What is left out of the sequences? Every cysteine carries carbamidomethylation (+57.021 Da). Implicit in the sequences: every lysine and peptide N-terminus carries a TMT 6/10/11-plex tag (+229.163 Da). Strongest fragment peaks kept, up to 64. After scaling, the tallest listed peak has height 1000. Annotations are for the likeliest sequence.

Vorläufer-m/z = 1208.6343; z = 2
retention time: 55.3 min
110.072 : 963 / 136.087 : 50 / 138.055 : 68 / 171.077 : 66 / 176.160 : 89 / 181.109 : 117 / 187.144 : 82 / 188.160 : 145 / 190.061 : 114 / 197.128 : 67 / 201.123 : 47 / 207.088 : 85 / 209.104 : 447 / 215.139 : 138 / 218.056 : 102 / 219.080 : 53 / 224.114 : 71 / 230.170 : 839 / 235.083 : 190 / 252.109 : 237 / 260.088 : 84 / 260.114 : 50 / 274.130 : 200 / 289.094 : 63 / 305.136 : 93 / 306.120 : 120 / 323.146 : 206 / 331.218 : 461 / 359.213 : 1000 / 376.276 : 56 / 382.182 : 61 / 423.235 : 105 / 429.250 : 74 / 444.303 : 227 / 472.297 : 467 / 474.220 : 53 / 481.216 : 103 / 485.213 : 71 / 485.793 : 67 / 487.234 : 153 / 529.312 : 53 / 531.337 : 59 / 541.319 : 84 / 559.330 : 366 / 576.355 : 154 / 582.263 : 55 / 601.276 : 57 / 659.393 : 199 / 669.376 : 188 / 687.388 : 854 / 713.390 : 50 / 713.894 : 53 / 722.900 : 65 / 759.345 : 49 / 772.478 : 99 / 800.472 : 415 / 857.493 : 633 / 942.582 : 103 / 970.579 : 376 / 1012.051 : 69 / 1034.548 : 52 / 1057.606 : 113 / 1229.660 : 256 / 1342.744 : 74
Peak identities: 487.23 y4 | 601.28 y5 | 759.35 y7 | 359.21 b1 | 472.30 b2 | 559.33 b3 | 687.39 b4 | 800.47 b5 | 857.49 b6 | 970.58 b7 | 1057.61 b8 | 1229.66 b10 | 1342.74 b11 | 215.14 y2-CH4SO | 423.24 y4-CH4SO | 541.32 b3-H2O | 669.38 b4-H2O | 331.22 a1 | 444.30 a2 | 531.34 a3 | 659.39 a4 | 772.48 a5 | 942.58 a7 | 181.11 int. HA-CO | 201.12 int. IS | 209.10 int. HA | 219.08 int. AM[Oxidation] | 224.11 int. NH-CO | 252.11 int. NH | 260.09 int. SGD | 323.15 int. ANH | 110.07 imm. H | 230.17 whole tag
Rank 1: EISQLGISGDITLTSANHAM[Oxidation]I
Estimated probability: 99%
Mods: oxidation on M20; Theoretical neutral mass: 2415.2518 Da; Explained intensity: 78%; Backbone bonds with an ion: 13 of 20; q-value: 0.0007; Neutral mass: 2415.254 Da; Order not shown by the fragments: G9-D10, T12-T14, S15-A16, H18-I21

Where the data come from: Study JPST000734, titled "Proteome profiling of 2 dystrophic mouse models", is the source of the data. Biological source: Mus musculus. Recorded for this sample: strain: C57BL/6 background; material: tibialis anterior muscle; health: mixed: healthy and Duchenne muscular dystrophy models; time: 16 weeks of age; multiplexed genotypes: wild type, mdx, mdx52 (3 mice each); fraction: IEF fraction 30. The protease here was trypsin. Fragmentation: HCD; instrument: Q Exactive.